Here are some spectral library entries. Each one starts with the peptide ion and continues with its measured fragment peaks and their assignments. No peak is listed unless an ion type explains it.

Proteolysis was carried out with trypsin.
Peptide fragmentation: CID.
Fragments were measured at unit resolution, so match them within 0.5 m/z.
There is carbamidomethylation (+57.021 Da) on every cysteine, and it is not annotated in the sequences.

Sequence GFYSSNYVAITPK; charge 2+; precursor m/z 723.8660
345.2; 56 <y3+>
529.3; 13 <y5+>
628.4; 10 <y6+>
714.6; 57 <p-H2O++>
901.4; 8 <b8-NH3+>
905.5; 11 <y8+>
1079.5; 14 <y10+>
1085.5; 13 <b10-NH3+>
1102.5; 100 <b10+>
1103.5; 32 <b10+ 13C>
1203.5; 9 <b11+>
Match confidence: high

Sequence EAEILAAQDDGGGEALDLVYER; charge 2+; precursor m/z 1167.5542
467.1; 35 <y3+>
679.2; 38 <y5+>
794.4; 56 <y6+>
978.6; 45 <y8+>
993.9; 38 <y19-H2O++>
1103.5; 36 <y21++>
1107.4; 57 <y9+>
1108.5; 41 <y9+ 13C>
1393.5; 47 <y13+>
1508.6; 60 <y14+>
1540.7; 74 <b16+>
1636.6; 46 <y15+>
1707.7; 51 <y16+>
1778.6; 35 <y17+>
1867.8; 100 <b19+>
Match confidence: high

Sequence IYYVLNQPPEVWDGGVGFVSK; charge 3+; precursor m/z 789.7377
480.3; 7 <y4+>
526.3; 7 <y10++>
537.3; 11 <y5+>
539.2; 5 <b4+>
652.4; 7 <b5+>
693.4; 6 <y7+>
728.5; 7 <y14-H2O++>
737.5; 100 <y14++>
750.4; 12 <y8+>
766.4; 11 <b6+>
858.6; 18 <y16++>
865.4; 15 <y9+>
877.4; 12 <b7-NH3+>
894.5; 31 <b7+>
895.5; 15 <b7+ 13C>
915.2; 17 <y17++>
944.5; 7 <b17++>
964.5; 6 <y18++>
1018.0; 8 <b18++>
1051.4; 13 <y10+>
1052.5; 7 <y10+ 13C>
1316.6; 6 <b11+>
Match confidence: high

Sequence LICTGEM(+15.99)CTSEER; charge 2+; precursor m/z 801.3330
520.2; 9 <y4+>
688.3; 100 <y11++>
744.9; 9 <y12++>
781.2; 16 <y6+>
792.5; 17 <p-H2O++>
928.3; 12 <y7+>
1114.4; 23 <y9+>
1115.3; 9 <y9+ 13C>
1215.4; 15 <y10+>
1216.4; 8 <y10+ 13C>
1375.5; 9 <y11+>
Match confidence: high